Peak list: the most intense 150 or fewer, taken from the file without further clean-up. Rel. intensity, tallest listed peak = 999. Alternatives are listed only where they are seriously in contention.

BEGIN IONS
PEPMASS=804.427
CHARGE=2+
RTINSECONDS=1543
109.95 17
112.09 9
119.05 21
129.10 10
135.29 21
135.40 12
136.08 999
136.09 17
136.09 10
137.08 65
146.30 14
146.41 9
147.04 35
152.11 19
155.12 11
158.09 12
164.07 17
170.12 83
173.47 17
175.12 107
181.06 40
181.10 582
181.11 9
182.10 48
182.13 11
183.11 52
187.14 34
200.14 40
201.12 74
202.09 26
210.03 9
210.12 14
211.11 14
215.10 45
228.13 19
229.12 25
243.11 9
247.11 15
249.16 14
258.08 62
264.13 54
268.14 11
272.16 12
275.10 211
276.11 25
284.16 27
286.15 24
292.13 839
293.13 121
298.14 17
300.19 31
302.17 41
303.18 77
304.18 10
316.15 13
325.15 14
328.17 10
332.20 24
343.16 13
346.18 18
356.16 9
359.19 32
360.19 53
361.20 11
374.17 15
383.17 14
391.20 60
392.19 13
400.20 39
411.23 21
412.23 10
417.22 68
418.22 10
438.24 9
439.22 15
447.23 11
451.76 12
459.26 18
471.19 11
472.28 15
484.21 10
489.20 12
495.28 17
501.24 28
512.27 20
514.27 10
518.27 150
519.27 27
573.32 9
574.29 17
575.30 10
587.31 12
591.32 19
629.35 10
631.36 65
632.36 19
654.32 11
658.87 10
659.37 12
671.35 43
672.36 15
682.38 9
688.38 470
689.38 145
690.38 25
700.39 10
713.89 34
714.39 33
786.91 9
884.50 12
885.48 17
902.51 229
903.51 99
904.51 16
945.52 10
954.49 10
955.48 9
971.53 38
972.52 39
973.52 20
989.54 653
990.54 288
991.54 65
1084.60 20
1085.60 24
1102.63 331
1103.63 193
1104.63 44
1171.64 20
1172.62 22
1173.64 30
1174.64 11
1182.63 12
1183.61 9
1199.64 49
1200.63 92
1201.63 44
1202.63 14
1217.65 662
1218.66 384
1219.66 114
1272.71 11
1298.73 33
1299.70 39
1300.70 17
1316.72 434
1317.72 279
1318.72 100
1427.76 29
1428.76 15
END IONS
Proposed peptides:
1) YQVDLSK(+86.04)GLTNQR | highly likely
Modified residues: hydroxyisobutyrylation on K7 | Elemental formula: C69H114N20O24 | Calculated mass: 1606.8315 Da | Bond coverage: 11 of 12 | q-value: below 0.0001 | Source protein: Sodium/potassium-transporting ATPase subunit alpha-2 (Atp1a2, Q6PIE5) | Position in protein: 53-65 | Protein's organism: Mus musculus | Precursor neutral mass: 1606.839 Da | Order not shown by the fragments: Y1-Q2
Assigned peaks: 136.08 (imm Y); 292.13 (b2); 1217.65 (y10); 989.54 (y8); 688.38 (y6); 1316.72 (y11); 1218.66 (y10 isotope); 1102.63 (y9); 990.54 (y8 isotope); 1317.72 (y11 isotope); 902.51 (y7); 275.10 (b2-NH3); 1103.63 (y9 isotope); 518.27 (y4); 689.38 (y6 isotope); 293.13 (b2 isotope); 1219.66 (y10 2nd isotope); 175.12 (y1); 1318.72 (y11 2nd isotope); 903.51 (y7 isotope); 1200.63 (y10-NH3); 303.18 (y2); 201.12 (internal LS); 417.22 (y3); 991.54 (y8 2nd isotope); 137.08 (imm Y isotope); 631.36 (y5); 391.20 (b3); 264.13 (a2); 183.11 (internal LS-H2O); 1199.64 (y10-H2O); 215.10 (internal VD); 1104.63 (y9 2nd isotope); 1201.63 (y10-NH3 isotope); 671.35 (y6-NH3); 302.17 (internal SK(+86.04)); 200.14 (internal QV-CO); 972.52 (y8-NH3); 1299.70 (y11-NH3); 400.20 (y3-NH3); 971.53 (y8-H2O); 713.89 (y12-H2O 2+); 714.39 (y12-H2O 2+ isotope); 359.19 (internal SK(+86.04)G); 1427.76 (y12-NH3); 501.24 (y4-NH3); 284.16 (internal SK(+86.04)-H2O); 519.27 (y4 isotope); 276.11 (b2-NH3 isotope); 229.12 (internal DL); 690.38 (y6 2nd isotope); 286.15 (y2-NH3); 1085.60 (y9-NH3); 973.52 (y8-NH3 isotope); 632.36 (y5 isotope); 228.13 (internal QV); 298.14 (internal DLS-H2O); 885.48 (y7-NH3); 1300.70 (y11-NH3 isotope); 495.28 (y8 2+); 904.51 (y7 2nd isotope); 472.28 (internal LSK(+86.04)G); 672.36 (y6-NH3 isotope); 374.17 (b3-NH3); 1428.76 (y12-NH3 isotope); 1202.63 (y10-NH3 2nd isotope); 343.16 (internal QVD); 316.15 (internal DLS); 587.31 (b10-H2O 2+); 884.50 (y7-H2O); 489.20 (b4-NH3); 158.09 (y1-NH3); 451.76 (y7 2+); 659.37 (y11 2+ isotope); 272.16 (internal K(+86.04)G); 418.22 (y3 isotope); 304.18 (y2 isotope); 658.87 (y11 2+); 243.11 (internal NQ); 112.09 (imm R-NH3)

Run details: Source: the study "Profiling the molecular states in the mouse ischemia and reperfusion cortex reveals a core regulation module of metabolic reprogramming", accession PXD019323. In terms of species, the sample is from Mus musculus. Proteins were subjected to digestion with trypsin. Measured on Q Exactive Plus (HCD).